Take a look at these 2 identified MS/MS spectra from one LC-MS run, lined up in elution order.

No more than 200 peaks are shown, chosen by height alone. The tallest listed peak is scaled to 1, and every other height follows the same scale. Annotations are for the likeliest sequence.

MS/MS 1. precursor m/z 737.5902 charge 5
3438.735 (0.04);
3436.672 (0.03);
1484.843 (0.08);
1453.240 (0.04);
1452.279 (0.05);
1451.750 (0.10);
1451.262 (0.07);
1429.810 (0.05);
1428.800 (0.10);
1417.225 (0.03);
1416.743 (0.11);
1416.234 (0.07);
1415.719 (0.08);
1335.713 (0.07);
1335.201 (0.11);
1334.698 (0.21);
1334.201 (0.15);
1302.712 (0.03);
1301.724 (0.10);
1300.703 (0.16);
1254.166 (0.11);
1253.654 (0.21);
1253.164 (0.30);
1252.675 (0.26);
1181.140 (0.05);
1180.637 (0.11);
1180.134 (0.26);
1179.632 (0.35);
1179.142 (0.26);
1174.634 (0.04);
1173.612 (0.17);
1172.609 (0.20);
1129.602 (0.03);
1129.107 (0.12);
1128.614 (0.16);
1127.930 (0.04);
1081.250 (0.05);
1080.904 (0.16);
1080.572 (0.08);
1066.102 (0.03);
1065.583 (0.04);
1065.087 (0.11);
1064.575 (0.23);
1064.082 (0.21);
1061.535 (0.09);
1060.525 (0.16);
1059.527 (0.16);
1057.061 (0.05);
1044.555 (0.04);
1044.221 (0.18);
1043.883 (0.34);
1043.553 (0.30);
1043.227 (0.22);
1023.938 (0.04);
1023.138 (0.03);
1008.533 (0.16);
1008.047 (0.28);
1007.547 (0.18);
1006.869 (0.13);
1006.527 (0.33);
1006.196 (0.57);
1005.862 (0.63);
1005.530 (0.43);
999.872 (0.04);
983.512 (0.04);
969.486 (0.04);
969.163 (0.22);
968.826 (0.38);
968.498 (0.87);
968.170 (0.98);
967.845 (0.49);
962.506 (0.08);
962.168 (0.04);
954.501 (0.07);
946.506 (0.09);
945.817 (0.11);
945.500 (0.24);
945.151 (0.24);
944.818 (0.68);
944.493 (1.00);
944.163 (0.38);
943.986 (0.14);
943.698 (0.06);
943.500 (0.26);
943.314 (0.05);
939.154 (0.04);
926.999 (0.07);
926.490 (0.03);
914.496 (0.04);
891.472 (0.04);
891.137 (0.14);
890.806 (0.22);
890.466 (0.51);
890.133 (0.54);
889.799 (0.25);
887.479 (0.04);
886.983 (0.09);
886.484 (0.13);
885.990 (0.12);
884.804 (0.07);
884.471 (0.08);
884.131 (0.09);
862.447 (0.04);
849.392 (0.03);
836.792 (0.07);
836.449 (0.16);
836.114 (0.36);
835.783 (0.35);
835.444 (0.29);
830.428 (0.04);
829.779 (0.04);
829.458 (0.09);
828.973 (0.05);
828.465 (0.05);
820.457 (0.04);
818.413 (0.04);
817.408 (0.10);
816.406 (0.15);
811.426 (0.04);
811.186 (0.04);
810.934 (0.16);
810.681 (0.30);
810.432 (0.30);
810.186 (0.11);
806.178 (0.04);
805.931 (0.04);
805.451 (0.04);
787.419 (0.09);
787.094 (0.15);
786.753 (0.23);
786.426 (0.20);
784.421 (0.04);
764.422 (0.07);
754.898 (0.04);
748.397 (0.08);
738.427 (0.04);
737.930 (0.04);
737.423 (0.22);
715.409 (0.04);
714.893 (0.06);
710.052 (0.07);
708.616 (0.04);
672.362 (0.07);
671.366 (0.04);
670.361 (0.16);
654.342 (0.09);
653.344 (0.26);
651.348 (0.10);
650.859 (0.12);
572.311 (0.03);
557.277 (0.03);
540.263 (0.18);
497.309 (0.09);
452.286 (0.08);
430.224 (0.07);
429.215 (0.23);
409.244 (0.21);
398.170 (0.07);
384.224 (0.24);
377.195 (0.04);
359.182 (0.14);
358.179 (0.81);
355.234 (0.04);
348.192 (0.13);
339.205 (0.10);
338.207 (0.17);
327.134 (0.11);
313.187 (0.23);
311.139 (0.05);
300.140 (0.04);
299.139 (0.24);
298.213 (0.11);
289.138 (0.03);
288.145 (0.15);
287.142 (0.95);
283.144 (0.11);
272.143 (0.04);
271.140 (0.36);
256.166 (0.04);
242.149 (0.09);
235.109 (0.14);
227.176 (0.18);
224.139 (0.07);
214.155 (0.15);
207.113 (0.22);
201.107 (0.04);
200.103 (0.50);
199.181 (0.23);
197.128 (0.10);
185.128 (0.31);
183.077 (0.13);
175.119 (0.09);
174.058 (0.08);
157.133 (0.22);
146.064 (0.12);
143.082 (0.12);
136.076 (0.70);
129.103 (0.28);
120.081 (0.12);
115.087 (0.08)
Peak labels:
175.119 y1
377.195 y3
540.263 y4
653.344 y5
816.406 y6
944.493 y7
1059.527 y8
1172.609 y9
1300.703 y10
650.859 y10^2
1428.800 y11
714.893 y11^2
828.465 y13^2
885.990 y14^2
943.500 y15^2
1007.547 y16^2
1064.082 y17^2
1128.614 y18^2
1179.142 y19^2
786.426 y19^3
1252.675 y20^2
835.444 y20^3
1334.201 y21^2
889.799 y21^3
1415.719 y22^2
944.163 y22^3
1451.262 y23^2
967.845 y23^3
1005.530 y24^3
1043.227 y25^3
174.058 b1
287.142 b2
358.179 b3
429.215 b4
557.277 b5
670.361 b6
289.138 y2-17
146.064 a1
115.087 internal AA-28
143.082 internal AA
157.133 internal IA-28
185.128 internal IA
199.181 internal LL-28
200.103 internal AQ
207.113 internal AY-28
214.155 internal QL-28
227.176 internal LL
235.109 internal AY
242.149 internal QL
256.166 internal IAA
271.140 internal AAQ
283.144 internal YF-28
298.213 internal LLA
299.139 internal YY-28
311.139 internal YF
313.187 internal AQL
327.134 internal YY
348.192 internal LAY
355.234 internal QLL
384.224 internal IAAQ
398.170 internal AYY
120.081 Imm-F
136.076 Imm-Y
201.107 internal AQ isotope
272.143 internal AAQ isotope
288.145 b2 isotope
300.140 internal YY-28 isotope
359.182 b3 isotope
654.342 y5 isotope
671.366 b6 isotope
786.753 y19^3 isotope
787.094 y19^3 2nd isotope
817.408 y6 isotope
818.413 y6 2nd isotope
828.973 y13^2 isotope
835.783 y20^3 isotope
836.114 y20^3 2nd isotope
836.449 y20^3 3rd isotope
886.484 y14^2 isotope
886.983 y14^2 2nd isotope
887.479 y14^2 3rd isotope
890.133 y21^3 isotope
890.466 y21^3 2nd isotope
890.806 y21^3 3rd isotope
945.500 y7 isotope
946.506 y7 2nd isotope
1005.862 y24^3 isotope
1006.196 y24^3 2nd isotope
1006.527 y24^3 3rd isotope
1008.047 y16^2 isotope
1043.553 y25^3 isotope
1043.883 y25^3 2nd isotope
1044.221 y25^3 3rd isotope
1060.525 y8 isotope
1061.535 y8 2nd isotope
1064.575 y17^2 isotope
1129.107 y18^2 isotope
1129.602 y18^2 2nd isotope
1173.612 y9 isotope
1334.698 y21^2 isotope
1335.201 y21^2 2nd isotope
1335.713 y21^2 3rd isotope
1429.810 y11 isotope
Candidate peptides:
1) [+42.0106]-MIAAQLLAYYFTELKDDQVKKIDKYLYAMR: 99%
Residues the ladder does not order: Q18-V19, A28-M29

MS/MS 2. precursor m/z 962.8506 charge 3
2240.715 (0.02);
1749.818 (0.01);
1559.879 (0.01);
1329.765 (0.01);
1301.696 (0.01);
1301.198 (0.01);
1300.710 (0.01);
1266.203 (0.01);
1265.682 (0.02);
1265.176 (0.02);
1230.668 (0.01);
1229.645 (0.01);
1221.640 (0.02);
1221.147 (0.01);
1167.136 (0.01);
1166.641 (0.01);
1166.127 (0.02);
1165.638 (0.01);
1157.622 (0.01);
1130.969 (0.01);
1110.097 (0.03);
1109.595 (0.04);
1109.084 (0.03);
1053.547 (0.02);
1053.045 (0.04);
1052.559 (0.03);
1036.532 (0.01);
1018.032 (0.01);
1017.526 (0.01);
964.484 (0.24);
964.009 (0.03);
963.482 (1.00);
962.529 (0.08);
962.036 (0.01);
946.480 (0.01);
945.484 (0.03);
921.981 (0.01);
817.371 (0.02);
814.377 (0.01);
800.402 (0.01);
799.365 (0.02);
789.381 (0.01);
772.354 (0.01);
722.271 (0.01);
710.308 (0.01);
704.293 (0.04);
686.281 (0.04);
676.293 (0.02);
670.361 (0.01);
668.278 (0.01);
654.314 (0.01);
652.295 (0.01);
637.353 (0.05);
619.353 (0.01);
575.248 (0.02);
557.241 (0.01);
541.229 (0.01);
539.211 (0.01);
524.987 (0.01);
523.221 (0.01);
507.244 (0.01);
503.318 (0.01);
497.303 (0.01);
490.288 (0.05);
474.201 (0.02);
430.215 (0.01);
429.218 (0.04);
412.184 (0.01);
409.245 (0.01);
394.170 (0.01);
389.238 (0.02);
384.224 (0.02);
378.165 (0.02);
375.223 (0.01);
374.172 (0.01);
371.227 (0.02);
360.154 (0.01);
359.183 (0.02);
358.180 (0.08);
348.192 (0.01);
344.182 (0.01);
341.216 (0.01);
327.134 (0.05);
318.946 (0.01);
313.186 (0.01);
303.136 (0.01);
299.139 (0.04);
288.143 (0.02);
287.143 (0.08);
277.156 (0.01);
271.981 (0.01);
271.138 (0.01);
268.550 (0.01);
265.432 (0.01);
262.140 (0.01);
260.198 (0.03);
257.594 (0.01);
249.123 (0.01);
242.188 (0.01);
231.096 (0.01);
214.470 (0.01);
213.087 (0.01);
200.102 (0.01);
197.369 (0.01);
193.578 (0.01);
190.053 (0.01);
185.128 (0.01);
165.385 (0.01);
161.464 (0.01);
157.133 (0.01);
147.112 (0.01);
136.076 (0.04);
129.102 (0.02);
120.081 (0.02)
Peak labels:
147.112 y1
262.140 y2
375.223 y3
503.318 y4
1329.765 y11
1559.879 y13
1052.559 y17^2
1109.084 y18^2
1165.638 y19^2
1229.645 y20^2
1265.176 y21^2
1300.710 y22^2
287.143 b2
358.180 b3
429.218 b4
670.361 b6
1017.526 b9
129.102 y1-18
1221.147 y20-17^2
271.138 internal AAQ
313.186 internal AQL
344.182 internal TEL
348.192 internal LAY
360.154 internal FTE-18
371.227 internal ELK
378.165 internal FTE
384.224 internal IAAQ
412.184 internal YFT
474.201 internal YYF
541.229 internal YFTE
575.248 internal YYFT
120.081 Imm-F
136.076 Imm-Y
288.143 b2 isotope
359.183 b3 isotope
1109.595 y18^2 isotope
1110.097 y18^2 2nd isotope
1265.682 y21^2 isotope
Candidate peptides:
1) [+42.0106]-MIAAQLLAYYFTELKDDQVKKIDK: 99%
Residues the ladder does not order: M1-I2, A8-Y9, Y10-F11, T12-E13, L14-K20

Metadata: The sample analysed here came from Homo sapiens. Enzymatic digestion was performed using trypsin. Fragmentation method: HCD.